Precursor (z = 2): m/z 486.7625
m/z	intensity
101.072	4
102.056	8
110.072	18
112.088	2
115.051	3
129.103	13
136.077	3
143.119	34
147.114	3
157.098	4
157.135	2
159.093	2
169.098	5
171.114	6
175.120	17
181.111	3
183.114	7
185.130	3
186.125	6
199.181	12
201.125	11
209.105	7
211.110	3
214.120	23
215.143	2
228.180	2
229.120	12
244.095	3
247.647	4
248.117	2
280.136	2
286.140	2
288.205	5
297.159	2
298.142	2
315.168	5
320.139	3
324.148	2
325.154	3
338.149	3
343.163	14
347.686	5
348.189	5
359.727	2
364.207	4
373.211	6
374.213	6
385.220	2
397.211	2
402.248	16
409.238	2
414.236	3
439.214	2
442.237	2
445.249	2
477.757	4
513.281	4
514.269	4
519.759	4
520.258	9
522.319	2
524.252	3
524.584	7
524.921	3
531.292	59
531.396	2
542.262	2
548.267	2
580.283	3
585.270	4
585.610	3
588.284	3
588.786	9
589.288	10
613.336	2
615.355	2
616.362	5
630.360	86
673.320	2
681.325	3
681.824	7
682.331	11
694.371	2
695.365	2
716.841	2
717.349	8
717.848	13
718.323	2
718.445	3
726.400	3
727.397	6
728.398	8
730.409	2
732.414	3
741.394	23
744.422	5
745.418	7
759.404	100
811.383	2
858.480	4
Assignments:
175.12	y1 +R
288.21	y2 +L
402.25	y3 +N
531.29	y4 +E
630.36	y5 +V
759.40	y6 +E
858.48	y7 +V
115.05	b2 +GG
214.12	b3 +V
343.16	b4 +E
442.24	b5 +V
385.22	y3-17
513.28	y4-18
514.27	y4-17
613.34	y5-17
741.39	y6-18
325.15	b4-18
186.13	a3
315.17	a4
414.24	a5
477.76	prec-18^2
129.10	internal GV-28
157.10	internal GV
201.13	internal VE-28
211.11	internal VE-18
229.12	internal VE
244.10	internal EN
286.14	internal GVE
102.06	imm(E)
112.09	imm(R-17)
First choice: GGVEVENLR
Reliability: 99%
Chemical formula: C40H69N13O15 | Error: +7.0 ppm | Intensity explained: 57% | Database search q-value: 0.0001 | From protein: Small ribosomal subunit protein uS3 (rpsC, A0A8S0XVA3) | Position in protein: 79-87 | Precursor neutral mass: 971.510 Da | Residues whose order the peaks leave open: none

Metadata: Sampled organism(s): Acididesulfobacillus acetoxydans. Recorded for this sample: strain: DSM 29876; material: cells; medium: anoxic basal medium with glycerol and yeast extract; time: mid-exponential phase; treatment: nitrate as electron acceptor (20 mM nitrate). Proteins were digested with trypsin. Setup: Orbitrap Exploris 480, HCD.